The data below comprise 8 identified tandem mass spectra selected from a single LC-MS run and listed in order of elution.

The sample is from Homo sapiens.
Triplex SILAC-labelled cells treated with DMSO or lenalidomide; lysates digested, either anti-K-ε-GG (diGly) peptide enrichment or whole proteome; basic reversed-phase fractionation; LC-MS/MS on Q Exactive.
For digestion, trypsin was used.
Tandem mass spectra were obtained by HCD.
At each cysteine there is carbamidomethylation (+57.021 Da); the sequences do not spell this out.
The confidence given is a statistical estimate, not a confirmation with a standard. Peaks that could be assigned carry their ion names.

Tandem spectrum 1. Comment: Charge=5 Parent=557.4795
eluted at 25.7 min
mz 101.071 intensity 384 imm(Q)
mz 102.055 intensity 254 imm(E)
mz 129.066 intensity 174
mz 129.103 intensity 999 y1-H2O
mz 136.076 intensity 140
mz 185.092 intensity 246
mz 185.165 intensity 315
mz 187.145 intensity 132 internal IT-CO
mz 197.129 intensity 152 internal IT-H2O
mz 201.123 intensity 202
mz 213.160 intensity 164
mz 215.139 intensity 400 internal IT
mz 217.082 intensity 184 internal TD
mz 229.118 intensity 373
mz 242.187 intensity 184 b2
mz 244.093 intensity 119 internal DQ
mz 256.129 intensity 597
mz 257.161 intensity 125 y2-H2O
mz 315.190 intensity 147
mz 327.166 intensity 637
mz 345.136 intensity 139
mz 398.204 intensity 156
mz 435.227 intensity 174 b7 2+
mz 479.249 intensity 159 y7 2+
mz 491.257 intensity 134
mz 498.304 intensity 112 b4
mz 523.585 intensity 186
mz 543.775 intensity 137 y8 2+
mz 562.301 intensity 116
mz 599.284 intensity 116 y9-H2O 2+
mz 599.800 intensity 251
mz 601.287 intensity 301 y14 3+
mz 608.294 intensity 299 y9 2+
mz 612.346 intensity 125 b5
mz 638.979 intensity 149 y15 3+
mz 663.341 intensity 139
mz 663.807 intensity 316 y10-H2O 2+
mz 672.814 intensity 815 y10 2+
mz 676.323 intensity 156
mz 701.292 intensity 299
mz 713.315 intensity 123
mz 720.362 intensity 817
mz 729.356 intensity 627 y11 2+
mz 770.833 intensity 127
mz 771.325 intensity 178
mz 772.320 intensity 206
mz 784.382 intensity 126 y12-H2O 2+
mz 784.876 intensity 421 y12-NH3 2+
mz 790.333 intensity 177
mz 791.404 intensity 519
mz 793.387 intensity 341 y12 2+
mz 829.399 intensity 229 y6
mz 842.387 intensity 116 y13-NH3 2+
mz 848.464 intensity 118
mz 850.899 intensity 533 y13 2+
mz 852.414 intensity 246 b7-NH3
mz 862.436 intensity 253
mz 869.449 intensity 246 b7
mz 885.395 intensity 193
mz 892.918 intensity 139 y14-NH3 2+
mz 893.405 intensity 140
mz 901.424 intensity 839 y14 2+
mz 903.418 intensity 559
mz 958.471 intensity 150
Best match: LKQQNQEITDQLEEEKKECHQK 99%
Intensity explained: 54%
Cleavages seen: 13 of 21
Order taken from the database: L1-K2, Q6-E7, K17-K22

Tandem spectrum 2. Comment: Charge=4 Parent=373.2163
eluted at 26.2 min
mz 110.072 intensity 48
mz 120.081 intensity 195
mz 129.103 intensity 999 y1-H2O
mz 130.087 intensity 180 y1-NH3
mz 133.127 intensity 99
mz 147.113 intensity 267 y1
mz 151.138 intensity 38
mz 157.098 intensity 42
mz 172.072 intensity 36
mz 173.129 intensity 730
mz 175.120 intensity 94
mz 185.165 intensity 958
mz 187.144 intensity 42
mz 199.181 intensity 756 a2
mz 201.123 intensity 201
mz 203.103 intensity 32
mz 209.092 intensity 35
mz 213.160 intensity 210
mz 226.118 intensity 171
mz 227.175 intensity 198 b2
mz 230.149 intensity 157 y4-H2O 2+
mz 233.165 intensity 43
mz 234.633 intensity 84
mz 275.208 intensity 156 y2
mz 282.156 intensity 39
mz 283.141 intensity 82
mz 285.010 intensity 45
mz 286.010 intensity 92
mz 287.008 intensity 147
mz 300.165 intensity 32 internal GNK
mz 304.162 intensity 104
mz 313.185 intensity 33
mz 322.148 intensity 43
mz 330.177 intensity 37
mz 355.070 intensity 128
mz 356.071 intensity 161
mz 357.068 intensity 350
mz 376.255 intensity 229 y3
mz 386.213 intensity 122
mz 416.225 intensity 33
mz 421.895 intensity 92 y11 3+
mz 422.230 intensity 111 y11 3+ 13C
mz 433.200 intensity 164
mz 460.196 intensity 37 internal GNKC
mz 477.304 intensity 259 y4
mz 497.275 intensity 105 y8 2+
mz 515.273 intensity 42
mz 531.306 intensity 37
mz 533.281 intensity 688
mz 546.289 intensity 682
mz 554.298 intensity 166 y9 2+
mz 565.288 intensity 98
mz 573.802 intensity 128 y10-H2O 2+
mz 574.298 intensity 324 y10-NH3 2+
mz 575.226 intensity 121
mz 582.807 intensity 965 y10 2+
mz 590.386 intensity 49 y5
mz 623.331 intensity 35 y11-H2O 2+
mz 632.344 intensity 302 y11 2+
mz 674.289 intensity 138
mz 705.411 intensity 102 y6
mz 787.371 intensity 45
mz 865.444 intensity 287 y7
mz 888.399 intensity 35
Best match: LLVGNKCDLTTKK 99%
Intensity explained: 48%
Cleavages seen: 11 of 12
Order taken from the database: none

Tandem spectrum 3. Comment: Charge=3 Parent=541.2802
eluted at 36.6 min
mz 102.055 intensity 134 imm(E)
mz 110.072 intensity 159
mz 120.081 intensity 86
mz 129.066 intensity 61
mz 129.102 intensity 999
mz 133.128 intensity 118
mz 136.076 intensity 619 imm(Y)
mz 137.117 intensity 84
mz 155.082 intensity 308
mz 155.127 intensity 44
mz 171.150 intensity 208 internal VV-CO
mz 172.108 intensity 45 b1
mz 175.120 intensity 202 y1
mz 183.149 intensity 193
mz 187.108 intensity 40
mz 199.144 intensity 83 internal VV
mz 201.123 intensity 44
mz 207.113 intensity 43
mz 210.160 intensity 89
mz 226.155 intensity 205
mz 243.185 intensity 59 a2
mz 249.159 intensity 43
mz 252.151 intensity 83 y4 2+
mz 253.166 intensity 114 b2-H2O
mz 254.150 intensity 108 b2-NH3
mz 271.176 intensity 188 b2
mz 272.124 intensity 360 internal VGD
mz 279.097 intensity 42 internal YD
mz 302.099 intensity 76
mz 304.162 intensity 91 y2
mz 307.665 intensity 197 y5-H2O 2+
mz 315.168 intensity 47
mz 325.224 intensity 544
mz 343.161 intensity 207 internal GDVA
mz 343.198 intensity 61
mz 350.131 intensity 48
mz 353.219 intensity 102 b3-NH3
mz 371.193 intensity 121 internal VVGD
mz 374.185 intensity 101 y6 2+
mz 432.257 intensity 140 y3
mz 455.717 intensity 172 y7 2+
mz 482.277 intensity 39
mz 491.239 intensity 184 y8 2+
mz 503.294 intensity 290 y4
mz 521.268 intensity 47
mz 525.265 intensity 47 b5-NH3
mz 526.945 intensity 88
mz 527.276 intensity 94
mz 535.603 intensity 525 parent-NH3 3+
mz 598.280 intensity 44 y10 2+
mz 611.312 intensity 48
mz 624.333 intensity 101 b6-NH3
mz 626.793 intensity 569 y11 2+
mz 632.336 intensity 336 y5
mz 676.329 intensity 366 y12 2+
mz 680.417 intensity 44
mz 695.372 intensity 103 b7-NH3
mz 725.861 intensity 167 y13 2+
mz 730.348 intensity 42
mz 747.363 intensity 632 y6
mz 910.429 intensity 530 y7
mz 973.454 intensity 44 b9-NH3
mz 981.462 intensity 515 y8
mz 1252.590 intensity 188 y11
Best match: (carb)-KVVGDVAYDEAKER 99%
Intensity explained: 68%
Cleavages seen: 12 of 13
Order taken from the database: D5-V6

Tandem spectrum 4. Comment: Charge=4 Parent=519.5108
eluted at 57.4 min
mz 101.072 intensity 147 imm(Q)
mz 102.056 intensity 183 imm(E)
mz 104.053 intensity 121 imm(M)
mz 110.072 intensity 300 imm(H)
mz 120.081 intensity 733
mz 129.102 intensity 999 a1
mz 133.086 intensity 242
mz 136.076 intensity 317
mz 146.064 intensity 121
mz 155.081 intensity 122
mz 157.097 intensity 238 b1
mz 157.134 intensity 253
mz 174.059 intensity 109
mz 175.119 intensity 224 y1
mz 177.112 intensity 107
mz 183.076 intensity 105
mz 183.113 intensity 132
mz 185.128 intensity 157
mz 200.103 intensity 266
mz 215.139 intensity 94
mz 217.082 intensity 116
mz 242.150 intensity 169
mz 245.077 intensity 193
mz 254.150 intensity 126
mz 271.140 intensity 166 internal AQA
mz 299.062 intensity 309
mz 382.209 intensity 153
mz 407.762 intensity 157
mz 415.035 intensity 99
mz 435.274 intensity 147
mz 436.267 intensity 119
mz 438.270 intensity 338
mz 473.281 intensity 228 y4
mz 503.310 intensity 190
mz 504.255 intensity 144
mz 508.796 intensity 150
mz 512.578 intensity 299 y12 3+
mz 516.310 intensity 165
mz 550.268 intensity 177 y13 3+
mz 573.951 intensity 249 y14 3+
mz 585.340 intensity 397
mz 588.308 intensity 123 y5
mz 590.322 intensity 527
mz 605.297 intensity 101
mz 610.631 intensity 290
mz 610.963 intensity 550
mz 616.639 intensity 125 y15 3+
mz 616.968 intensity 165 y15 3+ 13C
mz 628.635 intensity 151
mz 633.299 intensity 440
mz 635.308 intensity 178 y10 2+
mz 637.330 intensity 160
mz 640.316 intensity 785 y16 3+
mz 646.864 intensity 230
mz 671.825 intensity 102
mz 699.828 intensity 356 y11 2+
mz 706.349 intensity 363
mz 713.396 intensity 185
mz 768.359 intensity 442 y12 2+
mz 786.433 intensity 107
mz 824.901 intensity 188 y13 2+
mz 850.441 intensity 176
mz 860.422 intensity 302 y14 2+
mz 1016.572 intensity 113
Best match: (carb)-LAQALHEMREQHDAQVR 99%
Intensity explained: 39%
Cleavages seen: 10 of 16
Order taken from the database: M8-H12, A14-V16

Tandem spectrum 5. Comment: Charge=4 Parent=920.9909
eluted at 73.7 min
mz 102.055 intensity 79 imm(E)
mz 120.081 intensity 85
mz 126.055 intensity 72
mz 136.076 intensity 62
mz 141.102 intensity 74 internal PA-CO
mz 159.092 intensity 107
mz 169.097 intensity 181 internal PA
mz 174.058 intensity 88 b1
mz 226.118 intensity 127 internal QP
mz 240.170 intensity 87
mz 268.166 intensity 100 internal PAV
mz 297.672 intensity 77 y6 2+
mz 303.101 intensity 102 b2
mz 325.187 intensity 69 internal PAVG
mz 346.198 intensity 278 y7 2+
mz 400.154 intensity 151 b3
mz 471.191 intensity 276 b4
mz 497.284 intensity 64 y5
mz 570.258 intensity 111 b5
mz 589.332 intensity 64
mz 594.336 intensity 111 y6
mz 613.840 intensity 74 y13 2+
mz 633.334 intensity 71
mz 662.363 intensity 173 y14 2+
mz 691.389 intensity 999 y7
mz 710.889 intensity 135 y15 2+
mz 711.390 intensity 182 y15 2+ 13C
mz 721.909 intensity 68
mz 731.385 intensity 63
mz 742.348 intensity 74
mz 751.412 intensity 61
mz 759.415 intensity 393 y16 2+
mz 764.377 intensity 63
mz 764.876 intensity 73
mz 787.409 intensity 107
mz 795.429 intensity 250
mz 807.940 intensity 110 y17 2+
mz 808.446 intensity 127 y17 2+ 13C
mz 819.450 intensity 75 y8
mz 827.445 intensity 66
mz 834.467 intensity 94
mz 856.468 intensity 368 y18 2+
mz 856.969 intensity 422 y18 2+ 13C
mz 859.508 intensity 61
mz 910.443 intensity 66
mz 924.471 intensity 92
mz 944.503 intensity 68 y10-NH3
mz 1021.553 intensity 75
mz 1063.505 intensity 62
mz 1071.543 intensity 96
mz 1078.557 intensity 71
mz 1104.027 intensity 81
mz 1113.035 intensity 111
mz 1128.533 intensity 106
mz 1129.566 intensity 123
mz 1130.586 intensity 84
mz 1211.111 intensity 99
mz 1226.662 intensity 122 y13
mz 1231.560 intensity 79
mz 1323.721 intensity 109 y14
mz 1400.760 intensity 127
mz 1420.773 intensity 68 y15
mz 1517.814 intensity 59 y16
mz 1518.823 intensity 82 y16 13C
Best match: (ac)-MEPAVGGPGPLIVNNKQPQPPPPPPPAAAQPPPGAPR 90%
Intensity explained: 66%
Cleavages seen: 15 of 36
Order taken from the database: G6-Q19, P25-A29, P33-R37

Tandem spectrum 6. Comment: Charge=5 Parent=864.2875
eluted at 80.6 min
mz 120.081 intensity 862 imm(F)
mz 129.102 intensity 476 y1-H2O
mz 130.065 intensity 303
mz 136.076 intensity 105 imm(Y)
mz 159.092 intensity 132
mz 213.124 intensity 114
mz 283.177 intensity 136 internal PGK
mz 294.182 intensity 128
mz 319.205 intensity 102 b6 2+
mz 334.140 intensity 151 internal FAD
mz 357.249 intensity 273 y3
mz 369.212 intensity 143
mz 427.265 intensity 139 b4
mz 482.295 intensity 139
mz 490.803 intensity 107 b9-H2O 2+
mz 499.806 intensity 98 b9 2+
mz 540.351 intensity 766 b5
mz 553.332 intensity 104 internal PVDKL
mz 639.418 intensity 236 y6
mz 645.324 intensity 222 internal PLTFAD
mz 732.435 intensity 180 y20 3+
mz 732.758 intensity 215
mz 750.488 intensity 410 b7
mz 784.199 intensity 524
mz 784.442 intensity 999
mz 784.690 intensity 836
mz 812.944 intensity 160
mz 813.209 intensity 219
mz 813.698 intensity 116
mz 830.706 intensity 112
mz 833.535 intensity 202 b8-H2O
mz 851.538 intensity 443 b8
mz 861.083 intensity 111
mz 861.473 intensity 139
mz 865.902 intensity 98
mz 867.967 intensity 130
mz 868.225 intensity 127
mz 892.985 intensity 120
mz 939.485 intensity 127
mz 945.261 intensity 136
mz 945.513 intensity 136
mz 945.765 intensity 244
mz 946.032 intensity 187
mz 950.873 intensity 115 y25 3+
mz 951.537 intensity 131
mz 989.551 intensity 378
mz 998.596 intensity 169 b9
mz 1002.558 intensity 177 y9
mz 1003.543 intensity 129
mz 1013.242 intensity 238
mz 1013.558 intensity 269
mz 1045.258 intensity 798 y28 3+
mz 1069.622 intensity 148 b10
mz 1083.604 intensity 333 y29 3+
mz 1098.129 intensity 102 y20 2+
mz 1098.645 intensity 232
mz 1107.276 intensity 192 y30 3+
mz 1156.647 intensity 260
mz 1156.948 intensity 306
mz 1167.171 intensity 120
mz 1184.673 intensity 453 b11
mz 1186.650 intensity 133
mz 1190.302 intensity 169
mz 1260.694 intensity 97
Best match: KQGLLPLTFADPADYNKIHPVDKLTIQGLKDFTPGKPLK 90%
Intensity explained: 48%
Cleavages seen: 13 of 38
Order taken from the database: K1-L4, P12-D14, Y15-H19, P20-K30, D31-T33, P34-K36, P37-K39

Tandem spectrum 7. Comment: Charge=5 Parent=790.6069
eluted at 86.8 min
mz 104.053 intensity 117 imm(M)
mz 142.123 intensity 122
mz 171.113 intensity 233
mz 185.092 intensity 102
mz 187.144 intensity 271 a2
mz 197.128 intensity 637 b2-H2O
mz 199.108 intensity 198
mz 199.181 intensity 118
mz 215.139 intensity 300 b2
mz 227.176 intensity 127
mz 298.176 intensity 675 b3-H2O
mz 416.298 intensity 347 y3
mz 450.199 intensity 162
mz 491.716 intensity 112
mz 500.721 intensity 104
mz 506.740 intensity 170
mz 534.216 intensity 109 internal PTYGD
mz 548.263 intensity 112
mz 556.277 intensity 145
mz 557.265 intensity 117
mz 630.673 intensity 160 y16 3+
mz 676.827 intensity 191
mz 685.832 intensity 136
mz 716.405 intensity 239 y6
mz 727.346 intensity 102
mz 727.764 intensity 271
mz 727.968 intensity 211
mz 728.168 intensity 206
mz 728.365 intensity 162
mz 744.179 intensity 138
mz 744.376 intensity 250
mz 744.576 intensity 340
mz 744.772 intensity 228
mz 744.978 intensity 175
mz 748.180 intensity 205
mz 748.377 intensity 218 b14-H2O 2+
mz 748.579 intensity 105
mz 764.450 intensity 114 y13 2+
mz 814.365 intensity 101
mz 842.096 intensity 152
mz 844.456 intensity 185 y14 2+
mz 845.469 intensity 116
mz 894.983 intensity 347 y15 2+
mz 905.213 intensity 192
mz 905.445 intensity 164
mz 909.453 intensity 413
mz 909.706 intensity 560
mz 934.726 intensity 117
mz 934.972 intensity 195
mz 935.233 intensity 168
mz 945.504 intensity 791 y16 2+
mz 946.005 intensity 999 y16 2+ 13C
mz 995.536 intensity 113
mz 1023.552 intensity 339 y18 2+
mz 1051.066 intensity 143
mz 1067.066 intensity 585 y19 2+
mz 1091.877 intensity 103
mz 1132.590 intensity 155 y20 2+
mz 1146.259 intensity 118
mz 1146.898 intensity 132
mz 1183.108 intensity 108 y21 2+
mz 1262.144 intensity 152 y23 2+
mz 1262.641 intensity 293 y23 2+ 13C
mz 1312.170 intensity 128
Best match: LTTPTYGDLN(deam)HLVSATMSGVTTCLRFPGQLNADLRK 85%; or LTTPTYGDLNHLVSATMSGVTTCLRFPGQLNADLRK via the M+1 peak 5%
Intensity explained: 49%
Cleavages seen: 12 of 35
Order taken from the database: L1-T2, T3-V13, S14-A15, G19-V20, L24-L30, N31-D33, L34-K36

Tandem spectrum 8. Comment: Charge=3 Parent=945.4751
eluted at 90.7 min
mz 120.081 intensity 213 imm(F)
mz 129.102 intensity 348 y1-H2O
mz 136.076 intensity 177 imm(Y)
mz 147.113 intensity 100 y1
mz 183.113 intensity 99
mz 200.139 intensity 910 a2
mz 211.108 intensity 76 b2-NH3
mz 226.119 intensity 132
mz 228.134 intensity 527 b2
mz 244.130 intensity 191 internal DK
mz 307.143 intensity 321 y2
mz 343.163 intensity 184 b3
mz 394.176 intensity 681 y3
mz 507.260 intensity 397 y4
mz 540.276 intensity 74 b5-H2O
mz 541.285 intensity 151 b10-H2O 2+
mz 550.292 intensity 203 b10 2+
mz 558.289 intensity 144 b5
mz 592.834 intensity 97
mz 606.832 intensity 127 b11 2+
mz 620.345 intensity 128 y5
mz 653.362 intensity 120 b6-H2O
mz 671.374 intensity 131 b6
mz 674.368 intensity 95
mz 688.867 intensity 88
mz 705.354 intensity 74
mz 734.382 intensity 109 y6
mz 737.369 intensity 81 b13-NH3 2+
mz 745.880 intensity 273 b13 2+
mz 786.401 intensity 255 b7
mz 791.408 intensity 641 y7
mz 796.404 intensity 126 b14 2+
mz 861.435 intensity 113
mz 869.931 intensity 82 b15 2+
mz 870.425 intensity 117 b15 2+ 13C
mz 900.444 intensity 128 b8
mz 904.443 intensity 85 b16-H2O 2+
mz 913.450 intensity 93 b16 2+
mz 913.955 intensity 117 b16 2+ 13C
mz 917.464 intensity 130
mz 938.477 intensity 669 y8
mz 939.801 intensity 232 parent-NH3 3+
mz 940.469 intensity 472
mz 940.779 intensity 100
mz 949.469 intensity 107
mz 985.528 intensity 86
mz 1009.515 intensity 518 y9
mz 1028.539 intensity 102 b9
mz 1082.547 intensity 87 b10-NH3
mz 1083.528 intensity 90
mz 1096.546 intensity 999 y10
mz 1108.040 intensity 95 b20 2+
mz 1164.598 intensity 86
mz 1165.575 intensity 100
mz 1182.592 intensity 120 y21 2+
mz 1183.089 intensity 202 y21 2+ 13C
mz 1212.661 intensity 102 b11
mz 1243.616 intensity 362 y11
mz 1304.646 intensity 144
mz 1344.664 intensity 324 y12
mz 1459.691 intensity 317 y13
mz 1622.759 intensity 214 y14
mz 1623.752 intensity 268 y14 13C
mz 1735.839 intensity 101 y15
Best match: NLDKSIDNKALYDTFSAFGNILSCK 99%
Intensity explained: 86%
Cleavages seen: 23 of 24
Order taken from the database: N1-L2